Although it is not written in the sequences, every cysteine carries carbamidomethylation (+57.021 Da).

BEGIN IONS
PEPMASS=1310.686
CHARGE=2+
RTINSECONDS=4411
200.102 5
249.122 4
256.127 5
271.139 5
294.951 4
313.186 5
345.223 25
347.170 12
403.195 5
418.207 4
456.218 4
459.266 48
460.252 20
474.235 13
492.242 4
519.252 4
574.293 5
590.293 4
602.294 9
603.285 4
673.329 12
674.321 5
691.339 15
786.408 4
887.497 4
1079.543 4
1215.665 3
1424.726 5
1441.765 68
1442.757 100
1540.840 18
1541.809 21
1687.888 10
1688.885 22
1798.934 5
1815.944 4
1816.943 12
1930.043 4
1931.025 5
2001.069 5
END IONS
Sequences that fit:
1) TATFAQALQFVPETQVSLLDNGLR at M+1 (confidence 45%)
2) TATFAQALQFVPETQ[Deamidated]VSLLDNGLR (confidence 25%)
3) TATFAQALQ[Deamidated]FVPETQVSLLDNGLR (confidence 15%)
Protein match: Cytochrome b-c1 complex subunit 1, mitochondrial (UQCRC1, P31930); Taxon: Homo sapiens
Marked peaks (best match):
int(AQ)	200.102
int(TF)	249.122
b3-H2O	256.127
int(AQA)	271.139
int(QAL)	313.186
y3	345.223
int(FAQ)	347.170
b4-H2O	403.195
int(FAQA)	418.207
y4	459.266
int(ALQF)	460.252
b5-H2O	474.235
b5	492.242
y5	574.293
b6-H2O	602.294
b6-NH3	603.285
b7-H2O	673.329
b7-NH3	674.321
b7	691.339
b8-H2O	786.408
y8	887.497
b10	1079.543
y11	1215.665
y13-NH3	1424.726
y13	1441.765
y13 13C	1442.757
y14	1540.840
y15	1687.888
y15 13C	1688.885
y16-NH3	1798.934
y16	1815.944
y16 13C	1816.943

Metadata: Sample source (organism): Homo sapiens. Fragmentation type: HCD.